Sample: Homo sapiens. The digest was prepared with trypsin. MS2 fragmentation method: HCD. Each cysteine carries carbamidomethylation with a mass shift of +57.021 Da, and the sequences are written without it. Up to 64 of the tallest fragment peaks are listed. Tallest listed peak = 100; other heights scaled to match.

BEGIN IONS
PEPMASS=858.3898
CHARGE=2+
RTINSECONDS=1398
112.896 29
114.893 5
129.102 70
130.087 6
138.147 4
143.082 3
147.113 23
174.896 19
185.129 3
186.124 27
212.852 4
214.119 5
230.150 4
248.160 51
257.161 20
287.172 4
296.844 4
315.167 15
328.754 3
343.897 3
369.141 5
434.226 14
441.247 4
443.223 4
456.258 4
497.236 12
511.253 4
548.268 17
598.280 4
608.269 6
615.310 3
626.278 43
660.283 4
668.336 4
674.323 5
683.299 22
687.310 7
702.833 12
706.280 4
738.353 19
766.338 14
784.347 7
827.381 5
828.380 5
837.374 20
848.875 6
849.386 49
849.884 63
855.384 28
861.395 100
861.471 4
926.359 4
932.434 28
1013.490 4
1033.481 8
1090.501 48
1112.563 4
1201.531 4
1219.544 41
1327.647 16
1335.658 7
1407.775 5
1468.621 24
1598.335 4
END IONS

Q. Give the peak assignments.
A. 861.395 is y8, 129.102 is y1-H2O, 849.884 is precursor-NH3++, 248.160 is y2, 849.386 is precursor-H2O++, 1090.501 is y11, 626.278 is b6, 1219.544 is y12, 932.434 is y9, 855.384 is b9, 186.124 is internal-GK, 1468.621 is b15, 147.113 is y1, 683.299 is b7, 837.374 is b9-H2O, 257.161 is internal-AGK, 738.353 is y15++, 548.268 is y5, 315.167 is internal-GKE, 766.338 is b8-H2O, 434.226 is y4, 497.236 is b5, 702.833 is y14++, 1033.481 is y10, 784.347 is b8, 608.269 is b6-H2O, 130.087 is y1-NH3, 674.323 is y13++, 369.141 is b4, 230.150 is y2-H2O, 1201.531 is y12-H2O, 660.283 is y6-NH3, 598.280 is a6

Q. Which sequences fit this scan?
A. [Gln->pyro-Glu]-QEAGKEGTAPSENGETK - 0.99